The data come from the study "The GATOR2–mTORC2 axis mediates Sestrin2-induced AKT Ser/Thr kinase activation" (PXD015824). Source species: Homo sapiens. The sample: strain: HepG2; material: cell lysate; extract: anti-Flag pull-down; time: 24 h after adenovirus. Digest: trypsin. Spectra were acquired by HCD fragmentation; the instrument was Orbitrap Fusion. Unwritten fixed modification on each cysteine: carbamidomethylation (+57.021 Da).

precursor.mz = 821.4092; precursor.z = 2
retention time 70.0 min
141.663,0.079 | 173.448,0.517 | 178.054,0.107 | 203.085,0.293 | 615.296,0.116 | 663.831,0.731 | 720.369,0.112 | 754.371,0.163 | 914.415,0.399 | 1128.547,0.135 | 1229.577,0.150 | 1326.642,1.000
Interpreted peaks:
m/z 754.371: y6
m/z 914.415: y7 +C
m/z 1128.547: y9 +TI
m/z 1229.577: y10 +T
m/z 615.296: y10^2+
m/z 1326.642: y11 +P
m/z 663.831: y11^2+
m/z 720.369: y12^2+ +L
m/z 203.085: b2 +MA
Best match: MALPTTICHAELER - 90%
PTMs: only the fixed ones; Formula: C69H116N20O22S2; Theoretical neutral mass: 1640.8014 Da; Backbone bonds with an ion: 6 of 13; Organism: Homo sapiens; Precursor neutral mass: 1640.804 Da; Specificity: one end was not made by the enzyme; Order not fixed by the main ion series: M1-A2, T6-I7, H9-R14